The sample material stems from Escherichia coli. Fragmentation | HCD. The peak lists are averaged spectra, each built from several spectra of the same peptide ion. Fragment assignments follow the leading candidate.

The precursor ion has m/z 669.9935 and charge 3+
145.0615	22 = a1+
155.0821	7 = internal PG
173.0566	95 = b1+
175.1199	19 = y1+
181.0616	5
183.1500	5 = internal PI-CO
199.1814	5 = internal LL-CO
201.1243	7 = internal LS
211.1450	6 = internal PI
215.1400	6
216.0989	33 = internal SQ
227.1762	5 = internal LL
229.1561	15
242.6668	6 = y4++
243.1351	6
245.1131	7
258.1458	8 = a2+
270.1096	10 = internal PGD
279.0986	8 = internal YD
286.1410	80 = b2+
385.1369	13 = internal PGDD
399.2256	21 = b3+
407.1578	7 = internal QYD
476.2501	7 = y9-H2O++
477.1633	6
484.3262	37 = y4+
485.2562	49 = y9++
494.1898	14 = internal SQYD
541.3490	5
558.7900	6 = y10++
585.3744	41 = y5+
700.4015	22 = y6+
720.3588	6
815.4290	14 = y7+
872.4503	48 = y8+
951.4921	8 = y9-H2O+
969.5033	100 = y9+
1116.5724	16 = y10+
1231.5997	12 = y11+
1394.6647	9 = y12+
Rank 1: [Carbamyl]-ELLSQYDFPGDDTPIVR
Confidence in the match: 99%
PTMs: carbamylation on the N-terminus | Chemical formula: C89H134N22O31 | Monoisotopic mass: 2006.9585 Da | Share of listed intensity explained: 93% | Cleavages seen: 13 of 16